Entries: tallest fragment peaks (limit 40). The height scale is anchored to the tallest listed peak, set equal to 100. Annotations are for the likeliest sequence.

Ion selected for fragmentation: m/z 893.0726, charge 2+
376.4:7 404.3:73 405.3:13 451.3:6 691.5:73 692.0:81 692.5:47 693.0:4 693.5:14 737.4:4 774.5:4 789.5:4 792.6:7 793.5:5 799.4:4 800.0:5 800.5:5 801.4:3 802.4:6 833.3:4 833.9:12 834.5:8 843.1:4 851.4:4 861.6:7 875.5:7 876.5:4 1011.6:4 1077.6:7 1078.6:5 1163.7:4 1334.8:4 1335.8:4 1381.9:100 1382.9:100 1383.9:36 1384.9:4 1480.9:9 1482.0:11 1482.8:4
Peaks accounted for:
  376.4 a1
  404.3 b1
  405.3 b1 13C
  451.3 y1
  691.5 y10++
  774.5 y4
  861.6 y5
  1011.6 b7
  1334.8 b10
  1335.8 b10 13C
  1381.9 y10
  1382.9 y10 13C
Leading candidate: [+304.2054]-VPPVQVSPLIK[+304.2054] - very likely
Modified residues: an iTRAQ 8-plex tag on the N-terminus and an iTRAQ 8-plex tag on K11; Formula: C70[13C]14H145N19[15N]2O20; Monoisotopic mass: 1784.1385 Da; Error: -4.4 ppm; Intensity explained: 56%; Backbone bonds with an ion: 4 of 10; Source protein: ATP synthase F(0) complex subunit e, mitochondrial (Atp5me, P29419); Order not fixed by the main ion series: P2-V6, P8-I10

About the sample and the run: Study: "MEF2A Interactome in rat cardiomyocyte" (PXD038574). The sample originates from Rattus norvegicus. Sample conditions: strain: Sprague Dawley; material: primary neonatal cardiomyocytes; treatment: anti-Flag immunoprecipitation; medium: DMEM/F12 with 10% fetal bovine serum; mixed conditions: 3 Flag-MEF2A transfected and 3 non-transfected control IPs. For digestion, trypsin was used. Acquisition details: instrument Orbitrap Fusion, fragmentation CID. Fragment tolerance: 0.5 m/z.